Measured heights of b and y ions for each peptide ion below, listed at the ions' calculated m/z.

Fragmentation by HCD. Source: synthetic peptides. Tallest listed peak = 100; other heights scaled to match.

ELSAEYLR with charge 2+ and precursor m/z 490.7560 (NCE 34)
175.1190 100 y1
243.1339 18 b2
288.2030 19 y2
326.1767 17 y5^2
330.1660 4 b3
401.2031 11 b4
426.2347 23 y7^2
451.2664 35 y3

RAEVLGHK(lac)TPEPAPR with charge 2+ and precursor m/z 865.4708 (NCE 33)
175.1190 37 y1
272.1717 8 y2
357.1881 10 b3
440.2616 100 y4
482.2722 7 b8^2
666.3569 16 y6
1161.6011 11 y10
1274.6852 10 y11
1290.6801 48 b11
1573.8333 8 y14

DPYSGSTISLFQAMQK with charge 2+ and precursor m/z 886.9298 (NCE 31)
147.1128 29 y1
213.0870 100 b2
275.1714 20 y2
376.1503 41 b3
406.2119 26 y3
463.1823 17 b4
477.2490 52 y4
520.2038 16 b5
605.3076 51 y5
607.2358 1 b6
752.3760 42 y6
821.3676 14 b8
829.4163 9 y15^2
865.4600 28 y7
908.3996 5 b9
952.4921 64 y8
1065.5762 26 y9
1166.6238 11 y10
1168.5521 4 b11
1253.6559 17 y11
1310.6772 25 y12
1367.6478 13 b13
1397.7094 47 y13
1560.7727 27 y14

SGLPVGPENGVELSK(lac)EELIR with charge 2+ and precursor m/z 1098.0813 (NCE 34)
175.1190 48 y1
258.1448 16 b3
288.2030 7 y2
355.1976 16 b4
401.2871 18 y3
454.2660 7 b5
511.2875 9 b6
530.3297 22 y4
659.3723 19 y5
842.9412 11 y14^2
859.4883 20 y6
871.4520 10 y15^2
946.5204 67 y7
969.5126 22 y17^2
1059.6045 59 y8
1188.6471 100 y9
1287.7155 23 y10
1344.7369 72 y11
1458.7799 43 y12
1587.8224 11 y13
1684.8752 54 y14
1741.8967 69 y15
1840.9651 12 y16

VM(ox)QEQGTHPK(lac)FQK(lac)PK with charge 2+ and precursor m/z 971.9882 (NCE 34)
147.1128 19 y1
244.1656 97 y2
247.1111 24 b2
375.1697 12 b3
444.2816 30 y3
504.2122 9 b4
572.3402 7 y4
719.4086 15 y5
784.9070 6 y12^2
848.9363 11 y13^2
919.5247 8 y6
922.4540 5 y14^2
927.3989 54 b8
1016.5775 100 y7
1153.6365 20 y8
1254.6841 5 y9
1311.7056 25 y10
1371.6361 5 b11
1439.7642 6 y11
1499.6947 7 b12
1568.8068 7 y12
1699.8108 9 b13

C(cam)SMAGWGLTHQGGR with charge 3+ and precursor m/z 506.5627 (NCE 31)
145.0846 1 y3^2
175.1190 34 y1
232.1404 8 y2
248.0699 86 b2
277.6433 33 y5^2
289.1619 59 y3
328.1672 27 y6^2
379.1104 39 b3
384.7092 14 y7^2
413.2199 82 y8^2
417.2205 59 y4
450.1476 4 b4
534.7703 100 y10^2
554.2794 71 y5
570.2889 93 y11^2
635.8091 41 y12^2
655.3270 90 y6
679.3251 12 y13^2
693.2484 1 b6
750.2698 4 b7
768.4111 19 y7
825.4326 94 y8
964.4016 1 b9
1011.5119 10 y9
1068.5333 15 y10
1139.5704 13 y11

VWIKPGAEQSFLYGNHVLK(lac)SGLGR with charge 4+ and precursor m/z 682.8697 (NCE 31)
175.1190 25 y1
232.1404 13 y2
268.1642 1 y7^3
286.1550 100 b2
345.2245 8 y3
399.2391 8 b3
401.7427 1 y7^2
402.2459 17 y4
489.2780 39 y5
505.2769 15 b9^2
519.8063 30 y9^2
548.7929 4 b10^2
576.8278 11 y10^2
605.3386 39 y11^2
622.3271 4 b11^2
681.4083 13 b6
686.8702 76 y12^2
689.3940 30 y6
734.7149 70 y20^3
743.4122 49 y13^2
752.4454 1 b7
776.4109 6 b20^3
777.4132 27 y21^3
802.4781 82 y7
815.1079 4 y22^3
816.9465 37 y14^2
845.9330 3 b15^2
860.4625 49 y15^2
877.1343 13 y23^3
881.4880 15 b8
901.5466 33 y8
914.4625 2 b16^2
924.4918 11 y16^2
989.0131 3 y17^2
1009.5466 8 b9
1020.5387 1 b18^2
1024.5316 5 y18^2
1038.6055 8 y9
1053.0424 7 y19^2
1096.5786 3 b10
1101.5687 75 y20^2
1120.5968 2 b19^2
1152.6484 5 y10
1165.6162 2 y21^2
1192.6235 2 b21^2
1209.6698 13 y11
1243.6470 3 b11
1372.7332 7 y12
1485.8173 2 y13
1719.9177 1 y15

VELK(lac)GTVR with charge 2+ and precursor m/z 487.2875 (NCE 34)
175.1190 19 y1
229.1183 46 b2
274.1874 4 y2
316.6899 7 y5^2
342.2024 2 b3
373.2320 9 y6^2
375.2350 5 y3
432.2565 75 y4
542.3184 1 b4
632.3726 60 y5
745.4567 100 y6
874.4993 37 y7

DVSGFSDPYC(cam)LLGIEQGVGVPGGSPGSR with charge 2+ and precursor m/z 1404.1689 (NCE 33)
175.1190 7 y1
215.1026 3 b2
359.1561 3 b4
416.2252 16 y4
503.2572 3 y5
506.2245 2 b5
560.2787 3 y6
617.3002 2 y7
708.2835 2 b7
714.3529 100 y8
813.4213 4 y9
870.4428 22 y10
969.5112 5 y11
1026.5327 10 y12
1128.4303 2 b10
1154.5913 7 y13
1241.5143 2 b11
1283.6339 16 y14
1396.7179 4 y15
1453.7394 16 y16
1566.8235 6 y17
1679.9075 3 y18

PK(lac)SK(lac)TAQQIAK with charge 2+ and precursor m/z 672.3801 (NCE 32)
147.1128 69 y1
218.1499 69 y2
294.1792 6 y5^2
298.1761 96 b2
331.2340 21 y3
379.2082 32 b6^2
385.2082 23 b3
443.2375 12 b7^2
459.2926 15 y4
507.2667 46 b8^2
563.8088 9 b9^2
585.3243 19 b4
587.3511 8 y5
599.3273 5 b10^2
623.8537 37 y10^2
658.3882 18 y6
686.3719 15 b5
757.4091 13 b6
759.4359 29 y7
885.4677 9 b7
959.5520 15 y8
1013.5262 17 b8
1046.5841 100 y9
1126.6102 10 b9
1197.6473 3 b10
1246.7002 15 y10